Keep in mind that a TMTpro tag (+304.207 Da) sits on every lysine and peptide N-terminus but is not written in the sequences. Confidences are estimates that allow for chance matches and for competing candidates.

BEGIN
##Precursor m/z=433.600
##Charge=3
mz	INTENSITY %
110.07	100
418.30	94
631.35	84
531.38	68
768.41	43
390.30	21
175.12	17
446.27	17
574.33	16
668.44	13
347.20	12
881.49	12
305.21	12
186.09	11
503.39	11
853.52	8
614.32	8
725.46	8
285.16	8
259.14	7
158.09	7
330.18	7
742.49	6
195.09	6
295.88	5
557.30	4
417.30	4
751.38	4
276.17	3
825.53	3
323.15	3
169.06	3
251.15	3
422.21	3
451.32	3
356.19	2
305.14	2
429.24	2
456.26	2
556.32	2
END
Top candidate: LLHGNALTR
Certainty: 0.90
Could also be: LLHGNLATR, probability 0.10
The peaks leave doubt about the order of one residue pair.
Modified residues: only the fixed ones
Molecular formula: C51[13C]7H100N16[15N]2O15
Matched intensity: 87%
Bond coverage: 6 of 8
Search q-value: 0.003
Protein match: LETM1 domain-containing protein LETM2, mitochondrial (Letm2, Q7TNU7)
Position in protein: 152-160
Taxon: Mus musculus
Measured neutral mass: 1297.778 Da
Fragment ions for the first candidate:
  175.12 y1
  276.17 y2
  574.33 y5
  631.35 y6
  768.41 y7
  881.49 y8
  418.30 b1
  531.38 b2
  668.44 b3
  725.46 b4
  158.09 y1-17
  259.14 y2-17
  556.32 y5-18
  557.30 y5-17
  614.32 y6-17
  751.38 y7-17
  390.30 a1
  503.39 a2
  186.09 internal NA
  195.09 internal HG
  251.15 internal LH
  356.19 internal GNAL
  422.21 internal LHGN
  110.07 immonium H
  305.21 tag ion

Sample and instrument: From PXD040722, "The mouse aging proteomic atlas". Organism of origin: Mus musculus. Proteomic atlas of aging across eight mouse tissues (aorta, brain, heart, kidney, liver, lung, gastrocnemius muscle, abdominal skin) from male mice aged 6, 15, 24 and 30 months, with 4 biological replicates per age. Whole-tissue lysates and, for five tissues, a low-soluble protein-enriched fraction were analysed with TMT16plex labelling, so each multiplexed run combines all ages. Sample details: strain: C57BL/6J; genotype: wild type; mixed in run: ages 6, 15, 24 and 30 months. The proteins had been digested by trypsin. For these measurements the instrument was Orbitrap Fusion Lumos.